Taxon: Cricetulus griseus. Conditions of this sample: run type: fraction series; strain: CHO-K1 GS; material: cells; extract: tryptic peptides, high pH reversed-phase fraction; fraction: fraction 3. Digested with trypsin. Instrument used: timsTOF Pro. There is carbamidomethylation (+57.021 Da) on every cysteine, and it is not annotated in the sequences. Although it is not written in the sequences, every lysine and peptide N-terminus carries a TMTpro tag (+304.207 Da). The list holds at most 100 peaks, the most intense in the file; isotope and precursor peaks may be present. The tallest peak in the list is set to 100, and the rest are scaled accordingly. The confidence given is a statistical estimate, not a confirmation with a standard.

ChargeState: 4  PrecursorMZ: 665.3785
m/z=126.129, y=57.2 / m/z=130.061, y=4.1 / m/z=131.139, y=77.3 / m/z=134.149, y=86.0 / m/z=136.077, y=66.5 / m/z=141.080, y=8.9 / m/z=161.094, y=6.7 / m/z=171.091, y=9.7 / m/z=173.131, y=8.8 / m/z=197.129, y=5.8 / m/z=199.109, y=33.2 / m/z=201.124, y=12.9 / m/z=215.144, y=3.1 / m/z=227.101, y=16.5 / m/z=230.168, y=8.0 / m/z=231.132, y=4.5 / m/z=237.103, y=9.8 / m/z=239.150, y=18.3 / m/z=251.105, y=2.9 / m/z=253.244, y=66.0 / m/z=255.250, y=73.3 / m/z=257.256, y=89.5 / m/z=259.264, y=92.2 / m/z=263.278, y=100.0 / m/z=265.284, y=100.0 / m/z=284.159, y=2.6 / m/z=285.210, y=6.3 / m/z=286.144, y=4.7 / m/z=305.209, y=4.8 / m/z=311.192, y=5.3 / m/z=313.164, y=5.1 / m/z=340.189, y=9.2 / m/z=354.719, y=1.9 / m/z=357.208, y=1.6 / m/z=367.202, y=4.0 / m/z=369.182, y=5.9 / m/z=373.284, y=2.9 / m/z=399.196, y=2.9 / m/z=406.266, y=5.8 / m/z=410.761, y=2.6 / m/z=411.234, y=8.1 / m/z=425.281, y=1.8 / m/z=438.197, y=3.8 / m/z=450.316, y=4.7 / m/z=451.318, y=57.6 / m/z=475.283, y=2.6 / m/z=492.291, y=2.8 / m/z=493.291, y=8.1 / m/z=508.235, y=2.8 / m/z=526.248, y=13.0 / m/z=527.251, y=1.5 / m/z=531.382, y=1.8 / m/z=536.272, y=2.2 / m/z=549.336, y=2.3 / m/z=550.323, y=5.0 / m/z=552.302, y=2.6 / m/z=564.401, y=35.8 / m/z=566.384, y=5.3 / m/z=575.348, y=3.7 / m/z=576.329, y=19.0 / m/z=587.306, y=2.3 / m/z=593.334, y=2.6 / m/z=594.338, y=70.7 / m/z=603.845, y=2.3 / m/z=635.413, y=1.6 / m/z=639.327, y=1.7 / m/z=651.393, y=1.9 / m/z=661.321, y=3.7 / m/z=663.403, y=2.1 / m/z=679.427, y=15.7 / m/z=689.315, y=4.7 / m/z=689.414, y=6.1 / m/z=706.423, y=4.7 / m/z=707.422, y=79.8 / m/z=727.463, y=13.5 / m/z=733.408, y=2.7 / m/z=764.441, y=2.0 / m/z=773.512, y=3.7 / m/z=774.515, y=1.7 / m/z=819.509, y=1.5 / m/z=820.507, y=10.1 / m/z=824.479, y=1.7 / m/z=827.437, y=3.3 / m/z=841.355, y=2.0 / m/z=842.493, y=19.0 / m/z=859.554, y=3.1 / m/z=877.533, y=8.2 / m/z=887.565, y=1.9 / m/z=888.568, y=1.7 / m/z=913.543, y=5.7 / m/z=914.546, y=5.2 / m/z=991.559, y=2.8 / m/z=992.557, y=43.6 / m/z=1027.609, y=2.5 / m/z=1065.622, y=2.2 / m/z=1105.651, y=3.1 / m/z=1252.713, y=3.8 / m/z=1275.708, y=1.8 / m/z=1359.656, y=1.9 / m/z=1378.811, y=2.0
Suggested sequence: TSTILGDITSIPELADYIK
Assignment confidence: near certain
Other possibilities: -
Modifications: only the fixed ones | Formula: C108[13C]14H202N22[15N]4O38 | Precursor error: -6.6 ppm | Intensity explained: 46% | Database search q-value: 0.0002 | Measured neutral mass: 2657.485 Da
Identified fragments:
- y1, 451.318
- y2, 564.401
- y3, 727.463
- y4, 842.493
- y5, 913.543
- y8, 1252.713
- b1, 406.266
- b2, 493.291
- b3, 594.338
- b4, 707.422
- b5, 820.507
- b6, 877.533
- b7, 992.557
- b8, 1105.651
- y4-H2O, 824.479
- b2-H2O, 475.283
- b3-H2O, 576.329
- b4-H2O, 689.414
- b10-H2O, 1275.708
- a4, 679.427
- PELAD internal, 526.248
- PELADY internal, 689.315
- imm. Y, 136.077
- tag reporter, 126.129
- tag reporter, 131.139
- tag reporter, 134.149
- PELAD internal isotope, 527.251
- y5 isotope, 914.546